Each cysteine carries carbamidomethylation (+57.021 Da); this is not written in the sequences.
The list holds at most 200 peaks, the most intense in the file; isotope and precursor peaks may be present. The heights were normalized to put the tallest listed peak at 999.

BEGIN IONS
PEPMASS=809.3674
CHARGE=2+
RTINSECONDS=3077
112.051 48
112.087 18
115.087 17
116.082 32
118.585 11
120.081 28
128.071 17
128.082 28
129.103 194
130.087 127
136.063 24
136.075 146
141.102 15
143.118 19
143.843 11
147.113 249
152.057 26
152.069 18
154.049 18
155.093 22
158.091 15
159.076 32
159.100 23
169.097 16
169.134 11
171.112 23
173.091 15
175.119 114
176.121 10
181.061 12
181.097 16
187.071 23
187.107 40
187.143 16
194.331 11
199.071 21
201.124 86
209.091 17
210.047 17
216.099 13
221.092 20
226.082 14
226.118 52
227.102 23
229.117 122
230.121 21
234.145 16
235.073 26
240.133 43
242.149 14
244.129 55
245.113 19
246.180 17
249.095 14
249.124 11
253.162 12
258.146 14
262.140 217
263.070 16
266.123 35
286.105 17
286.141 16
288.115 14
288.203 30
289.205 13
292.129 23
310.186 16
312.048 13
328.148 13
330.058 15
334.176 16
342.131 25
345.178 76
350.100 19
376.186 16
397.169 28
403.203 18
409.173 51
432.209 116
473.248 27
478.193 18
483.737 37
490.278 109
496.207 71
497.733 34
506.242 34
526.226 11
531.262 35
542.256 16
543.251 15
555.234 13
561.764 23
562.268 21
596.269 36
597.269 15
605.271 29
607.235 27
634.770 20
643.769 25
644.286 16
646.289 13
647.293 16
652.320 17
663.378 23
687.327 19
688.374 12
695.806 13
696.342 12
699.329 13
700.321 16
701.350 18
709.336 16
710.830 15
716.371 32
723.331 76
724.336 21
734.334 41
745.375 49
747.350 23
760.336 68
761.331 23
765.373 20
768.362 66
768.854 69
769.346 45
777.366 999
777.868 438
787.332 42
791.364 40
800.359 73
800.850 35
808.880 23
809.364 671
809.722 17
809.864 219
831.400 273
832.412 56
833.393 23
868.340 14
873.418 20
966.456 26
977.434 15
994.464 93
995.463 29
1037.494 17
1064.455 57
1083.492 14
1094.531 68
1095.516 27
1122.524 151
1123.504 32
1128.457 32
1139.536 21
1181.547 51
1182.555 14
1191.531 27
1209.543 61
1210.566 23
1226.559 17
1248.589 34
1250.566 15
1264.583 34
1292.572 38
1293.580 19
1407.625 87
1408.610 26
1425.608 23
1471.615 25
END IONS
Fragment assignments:
precursor-64^2+: 777.37
precursor^2+: 809.36
precursor-64^2+ 13C: 777.87
b7: 831.40
y1: 147.11
precursor^2+ 13C: 809.86
y2: 262.14
y1-18: 129.10
b9: 1122.52
imm. Y: 136.08
y1-17: 130.09
y4-64: 432.21
b4: 490.28
b8: 994.46
b12-64: 1407.63
y6-64: 723.33
y3-64: 345.18
precursor-18^2+: 800.36
y4: 496.21
a9: 1094.53
b10: 1209.54
y9-64: 1064.46
y2-18: 244.13
y3: 409.17
y6: 787.33
b10-18^2+: 596.27
precursor-17^2+: 800.85
b8^2+: 497.73
b6: 716.37
y9: 1128.46
b8 13C: 995.46
b10-18: 1191.53
y5-17: 607.24
b4-17: 473.25
internal PED: 342.13
b12: 1471.62
b9^2+: 561.76
b9^2+ 13C: 562.27
y6-64 13C: 724.34
b2: 221.09
y2-17: 245.11
internal SM[Oxidation]D: 350.10
imm. R-17: 112.09
y4-18: 478.19
b3: 334.18
b8-17: 977.43
y11^2+: 699.33
a6: 688.37
Best candidate: YGLRPEDYQSM[Oxidation]DK
Estimated confidence: 99%
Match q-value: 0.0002
Protein's organism: Caenorhabditis elegans
Precursor neutral mass: 1616.720 Da
Order not shown by the fragments: Y1-G2, P5-E6

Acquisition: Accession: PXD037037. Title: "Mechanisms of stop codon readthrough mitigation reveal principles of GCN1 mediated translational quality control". Species listed for the study: Caenorhabditis elegans and Homo sapiens. The digesting enzyme was trypsin. Fragmentation by HCD; spectra measured on Q Exactive HF.